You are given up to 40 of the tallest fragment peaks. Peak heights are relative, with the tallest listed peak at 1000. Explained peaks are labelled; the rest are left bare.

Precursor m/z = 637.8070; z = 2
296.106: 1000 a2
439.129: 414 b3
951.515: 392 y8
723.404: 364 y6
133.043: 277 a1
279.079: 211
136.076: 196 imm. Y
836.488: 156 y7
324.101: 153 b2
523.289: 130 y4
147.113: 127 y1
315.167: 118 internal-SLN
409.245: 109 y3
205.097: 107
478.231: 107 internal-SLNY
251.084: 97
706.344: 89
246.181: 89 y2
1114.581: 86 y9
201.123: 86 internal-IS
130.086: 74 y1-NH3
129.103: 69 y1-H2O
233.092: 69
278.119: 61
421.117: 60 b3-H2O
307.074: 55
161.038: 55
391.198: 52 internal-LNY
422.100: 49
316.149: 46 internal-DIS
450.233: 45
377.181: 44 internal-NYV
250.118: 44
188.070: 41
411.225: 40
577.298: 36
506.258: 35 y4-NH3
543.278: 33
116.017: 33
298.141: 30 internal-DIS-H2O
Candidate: C[+57.0215]YDISLNYVK, probability 0.99
PTMs: carbamidomethylation on C1
Molecular formula: C57H87N13O18S
Precursor error: -1.4 ppm
Explained intensity: 80%
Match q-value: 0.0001
Residues the ladder does not order: S5-L6

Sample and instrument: The digestion used trypsin. The instrument in this experiment was Q Exactive; ions were fragmented by HCD.